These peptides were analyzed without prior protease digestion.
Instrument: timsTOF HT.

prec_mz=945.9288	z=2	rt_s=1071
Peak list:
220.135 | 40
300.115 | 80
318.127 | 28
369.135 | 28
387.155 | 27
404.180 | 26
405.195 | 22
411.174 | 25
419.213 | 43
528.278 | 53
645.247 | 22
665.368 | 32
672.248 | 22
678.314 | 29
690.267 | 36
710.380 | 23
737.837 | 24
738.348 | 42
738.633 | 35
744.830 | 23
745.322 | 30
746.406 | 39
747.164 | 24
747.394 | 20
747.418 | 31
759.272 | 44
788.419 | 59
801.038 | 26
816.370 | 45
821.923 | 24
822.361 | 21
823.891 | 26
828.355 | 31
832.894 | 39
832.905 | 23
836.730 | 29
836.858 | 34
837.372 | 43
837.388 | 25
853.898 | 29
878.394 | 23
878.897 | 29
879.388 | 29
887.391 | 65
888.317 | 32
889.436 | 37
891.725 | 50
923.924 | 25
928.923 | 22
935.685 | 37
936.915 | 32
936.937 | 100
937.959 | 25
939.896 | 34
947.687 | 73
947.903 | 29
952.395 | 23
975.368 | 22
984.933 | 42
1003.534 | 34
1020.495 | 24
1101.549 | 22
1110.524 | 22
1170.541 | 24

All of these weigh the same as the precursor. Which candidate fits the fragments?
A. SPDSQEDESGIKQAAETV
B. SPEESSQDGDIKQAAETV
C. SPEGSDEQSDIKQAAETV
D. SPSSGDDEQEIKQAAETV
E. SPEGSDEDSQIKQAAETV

Best fit: A

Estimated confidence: secure
Peaks accounted for:
* 300.115 = b3
* 369.135 = b4-H2O
* 387.155 = b4
* 419.213 = y4
* 672.248 = int PDSQED
* 746.406 = y7
* 759.272 = b7
* 828.355 = b16-NH3++
* 836.858 = b16++
* 853.898 = y16++
* 878.394 = b17-H2O++
* 878.897 = b17-H2O++ isotope
* 887.391 = b17++
* 888.317 = b8
* 936.937 = prec-H2O++
* 975.368 = b9
* 1003.534 = y10